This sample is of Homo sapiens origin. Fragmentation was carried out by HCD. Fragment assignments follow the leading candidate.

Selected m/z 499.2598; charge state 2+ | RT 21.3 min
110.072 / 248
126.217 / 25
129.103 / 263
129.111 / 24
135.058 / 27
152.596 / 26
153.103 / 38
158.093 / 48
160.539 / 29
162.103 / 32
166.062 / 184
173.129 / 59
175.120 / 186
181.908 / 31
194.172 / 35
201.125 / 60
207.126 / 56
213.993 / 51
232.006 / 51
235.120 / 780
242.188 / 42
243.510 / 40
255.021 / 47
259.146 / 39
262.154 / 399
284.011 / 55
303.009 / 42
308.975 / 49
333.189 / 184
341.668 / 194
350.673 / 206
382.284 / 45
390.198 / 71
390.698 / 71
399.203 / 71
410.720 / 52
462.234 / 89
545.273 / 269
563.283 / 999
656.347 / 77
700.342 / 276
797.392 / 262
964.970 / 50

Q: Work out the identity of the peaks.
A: y1 +R 175.120; y2 +S 262.154; y3 +A 333.189; y4 +E 462.234; y5 +T 563.283; y6 +H 700.342; y6^2 350.673; y7 +P 797.392; y7^2 399.203; b2 +IS 201.125; y1-NH3 158.093; y5-H2O 545.273; y6-H2O^2 341.668; y7-H2O^2 390.198; a2 173.129; internal PH-CO 207.126; internal PH 235.120; imm(H) 110.072; y7-H2O^2 13C 390.698

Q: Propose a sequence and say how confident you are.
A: {"ISPHTEASR": "high, 99%"}

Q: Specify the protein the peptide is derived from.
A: Coiled-coil domain-containing protein 107 (CCDC107, Q8WV48), residues 197 to 205.

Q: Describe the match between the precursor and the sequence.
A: Using the theoretical m/z of 499.2567, one obtains an error of +6.2 ppm.

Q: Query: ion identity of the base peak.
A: That's y5 at m/z 563.283, in other words the last 5 residues (TEASR), charge 1+.

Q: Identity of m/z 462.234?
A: The signal at m/z 462.234 is annotated y4: the last 4 residues (EASR), charge 1+.